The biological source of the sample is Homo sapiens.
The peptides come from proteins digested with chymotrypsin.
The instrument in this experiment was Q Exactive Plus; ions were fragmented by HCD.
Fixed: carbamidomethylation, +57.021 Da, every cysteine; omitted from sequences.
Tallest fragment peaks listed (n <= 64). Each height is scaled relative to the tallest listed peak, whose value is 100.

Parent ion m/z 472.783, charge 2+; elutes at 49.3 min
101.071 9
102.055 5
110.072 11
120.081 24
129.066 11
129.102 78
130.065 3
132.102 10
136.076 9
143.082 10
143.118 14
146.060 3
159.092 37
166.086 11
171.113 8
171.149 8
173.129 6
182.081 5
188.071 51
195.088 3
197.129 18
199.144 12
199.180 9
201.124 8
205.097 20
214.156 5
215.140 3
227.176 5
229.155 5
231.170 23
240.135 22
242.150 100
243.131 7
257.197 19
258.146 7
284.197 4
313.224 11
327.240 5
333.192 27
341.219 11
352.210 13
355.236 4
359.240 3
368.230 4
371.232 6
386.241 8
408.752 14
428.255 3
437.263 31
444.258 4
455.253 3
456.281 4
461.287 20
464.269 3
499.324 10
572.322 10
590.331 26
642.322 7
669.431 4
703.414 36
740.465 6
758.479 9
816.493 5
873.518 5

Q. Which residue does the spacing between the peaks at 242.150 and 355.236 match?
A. The gap comes to 113.086. The residue that fits is leucine or isoleucine (L/I), residue mass 113.084.

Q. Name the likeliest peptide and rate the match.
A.
1. AGLLEKKW	confident

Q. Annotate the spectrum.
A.
| m/z | ion |
|---|---|
| 101.071 | a2+ |
| 102.055 | Imm-E |
| 129.066 | b2+ |
| 143.118 | int GL-CO |
| 159.092 | Imm-W |
| 171.113 | int GL |
| 199.180 | int LL-CO |
| 205.097 | y1+ |
| 214.156 | a3+ |
| 227.176 | int LL |
| 240.135 | int EK-H2O |
| 242.150 | b3+ |
| 257.197 | int KK |
| 258.146 | int EK |
| 284.197 | int GLL |
| 327.240 | a4+ |
| 333.192 | y2+ |
| 352.210 | y5++ |
| 355.236 | b4+ |
| 368.230 | int EKK-H2O |
| 371.232 | int LEK |
| 386.241 | int EKK |
| 408.752 | y6++ |
| 428.255 | y7-H2O++ |
| 437.263 | y7++ |
| 444.258 | y3-NH3+ |
| 461.287 | y3+ |
| 464.269 | precursor-NH3++ |
| 499.324 | int LEKK |
| 572.322 | y4-H2O+ |
| 590.331 | y4+ |
| 703.414 | y5+ |
| 740.465 | b7+ |
| 816.493 | y6+ |
| 873.518 | y7+ |

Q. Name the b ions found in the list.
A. b2, b3, b4 and b7.

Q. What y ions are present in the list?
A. y1, y2, y3, y4, y5, y6 and y7.

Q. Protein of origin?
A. Platelet-activating factor acetylhydrolase IB subunit beta (PAFAH1B1, P43034), residues 48 to 55.